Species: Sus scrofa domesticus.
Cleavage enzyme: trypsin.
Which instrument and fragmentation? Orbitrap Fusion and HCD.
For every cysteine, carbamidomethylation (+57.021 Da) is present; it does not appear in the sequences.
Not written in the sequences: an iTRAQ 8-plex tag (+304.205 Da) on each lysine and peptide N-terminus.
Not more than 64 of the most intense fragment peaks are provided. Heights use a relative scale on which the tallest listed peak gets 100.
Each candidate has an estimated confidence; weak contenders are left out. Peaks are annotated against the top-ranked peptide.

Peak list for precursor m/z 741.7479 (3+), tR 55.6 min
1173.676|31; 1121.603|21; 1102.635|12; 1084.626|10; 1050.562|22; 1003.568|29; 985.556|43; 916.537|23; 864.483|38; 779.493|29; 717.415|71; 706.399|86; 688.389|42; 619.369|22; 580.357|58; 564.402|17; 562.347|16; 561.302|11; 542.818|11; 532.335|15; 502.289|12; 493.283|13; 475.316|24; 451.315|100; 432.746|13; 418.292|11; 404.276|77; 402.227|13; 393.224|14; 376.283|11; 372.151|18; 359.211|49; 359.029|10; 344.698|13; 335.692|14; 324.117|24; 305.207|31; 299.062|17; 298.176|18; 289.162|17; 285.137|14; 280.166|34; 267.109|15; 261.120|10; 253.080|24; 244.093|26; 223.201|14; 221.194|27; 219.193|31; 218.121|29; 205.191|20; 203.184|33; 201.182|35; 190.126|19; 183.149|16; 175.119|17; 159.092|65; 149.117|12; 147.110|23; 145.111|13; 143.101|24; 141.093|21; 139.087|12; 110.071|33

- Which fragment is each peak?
  110.07 is immonium H, 159.09 is immonium W, 267.11 is HE internal, 280.17 is SPI-H2O internal, 298.18 is SPI internal, 359.21 is y3++, 376.28 is a1, 404.28 is b1, 432.75 is y4++, 451.32 is y1, 475.32 is b2, 532.34 is b3, 561.30 is y6++, 562.35 is y2-H2O, 580.36 is y2, 619.37 is b4, 688.39 is b5-H2O, 706.40 is b5, 717.42 is y3, 864.48 is y4, 916.54 is b7, 985.56 is b8-H2O, 1003.57 is b8, 1050.56 is y5, 1084.63 is b9-H2O, 1102.64 is b9, 1121.60 is y6, 1173.68 is b10

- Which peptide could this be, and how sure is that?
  {"VAGSSPISVAWFHEK": 0.99}